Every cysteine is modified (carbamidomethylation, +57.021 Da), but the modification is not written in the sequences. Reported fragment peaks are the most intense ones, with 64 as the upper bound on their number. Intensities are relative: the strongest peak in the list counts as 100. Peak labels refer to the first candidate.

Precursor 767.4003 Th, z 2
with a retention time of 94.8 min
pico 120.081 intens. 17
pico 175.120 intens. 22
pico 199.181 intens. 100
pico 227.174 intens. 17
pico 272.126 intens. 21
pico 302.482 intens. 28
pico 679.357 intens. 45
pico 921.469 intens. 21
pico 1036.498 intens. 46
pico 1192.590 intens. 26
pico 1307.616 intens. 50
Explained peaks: 175.12: y1, 679.36: y6, 921.47: y8, 1036.50: y9, 1192.59: y11, 1307.62: y12, 227.17: b2, 199.18: a2, 120.08: immonium F
Proposed peptide: ILDGVDELFTANAR (prob. 90%)
PTMs: none
Calculated monoisotopic mass: 1532.7835 Da
Matched intensity: 87%
Observed mass: 1532.786 Da
Order not shown by the fragments: G4-V5, E7-L8, F9-A13

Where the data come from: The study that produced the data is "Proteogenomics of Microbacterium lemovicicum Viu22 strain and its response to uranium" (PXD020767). The sample was prepared from Microbacterium sp. LEw-1055. The sample: strain: Viu22. Proteins were proteolysed with trypsin. Instrument: Q Exactive HF.